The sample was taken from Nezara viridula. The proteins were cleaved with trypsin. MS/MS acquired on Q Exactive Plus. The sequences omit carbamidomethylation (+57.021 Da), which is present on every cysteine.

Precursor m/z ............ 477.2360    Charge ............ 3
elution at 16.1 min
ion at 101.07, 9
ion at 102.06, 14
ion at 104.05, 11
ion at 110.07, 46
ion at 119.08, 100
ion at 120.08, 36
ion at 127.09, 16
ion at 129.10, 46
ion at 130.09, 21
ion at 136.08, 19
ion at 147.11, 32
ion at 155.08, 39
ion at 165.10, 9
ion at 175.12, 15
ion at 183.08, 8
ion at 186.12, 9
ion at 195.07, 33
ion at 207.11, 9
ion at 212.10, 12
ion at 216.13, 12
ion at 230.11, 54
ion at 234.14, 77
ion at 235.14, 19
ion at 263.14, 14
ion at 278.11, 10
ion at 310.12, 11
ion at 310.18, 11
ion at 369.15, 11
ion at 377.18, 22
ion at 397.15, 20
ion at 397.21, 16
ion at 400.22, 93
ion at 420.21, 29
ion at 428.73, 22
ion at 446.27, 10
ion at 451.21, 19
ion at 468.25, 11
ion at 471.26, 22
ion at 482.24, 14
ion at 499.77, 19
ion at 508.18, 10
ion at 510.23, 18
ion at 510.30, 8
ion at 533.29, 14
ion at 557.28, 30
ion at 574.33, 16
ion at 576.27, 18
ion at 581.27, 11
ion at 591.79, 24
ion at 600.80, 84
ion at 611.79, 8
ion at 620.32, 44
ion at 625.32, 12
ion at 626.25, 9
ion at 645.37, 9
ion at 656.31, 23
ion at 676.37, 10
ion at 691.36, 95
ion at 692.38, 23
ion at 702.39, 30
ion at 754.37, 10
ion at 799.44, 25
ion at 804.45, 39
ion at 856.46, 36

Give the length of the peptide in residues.
It has 14 residues.

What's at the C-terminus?
That is lysine (K).

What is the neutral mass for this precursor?
That works out to 1428.686 Da: (m/z − 1.00728) × 3.

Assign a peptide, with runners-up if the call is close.
TQSN[Deamidated]GHIASLGESK, probability 0.99

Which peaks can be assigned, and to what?
Q immonium at 101.07, E immonium at 102.06, H immonium at 110.07, y1-H2O at 129.10, y1-NH3 at 130.09, y1 at 147.11, b2-H2O at 212.10, y2-H2O at 216.13, b2 at 230.11, y2 at 234.14, internal-N[Deamidated]GH at 310.12, internal-SN[Deamidated]GH at 397.15, y4 at 420.21, y9++ at 471.26, y10++ at 499.77, y5 at 533.29, y11++ at 557.28, y12-H2O++ at 591.79, y12++ at 600.80, y6 at 620.32, b6 at 626.25, y13-NH3++ at 656.31, y7 at 691.36, y8 at 804.45

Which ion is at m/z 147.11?
m/z 147.11: y1, the last residue (K), charge 1+.

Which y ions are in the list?
y1, y2, y4, y5, y6, y7, y8, y9, y10, y11 and y12.

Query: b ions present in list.
b2 and b6.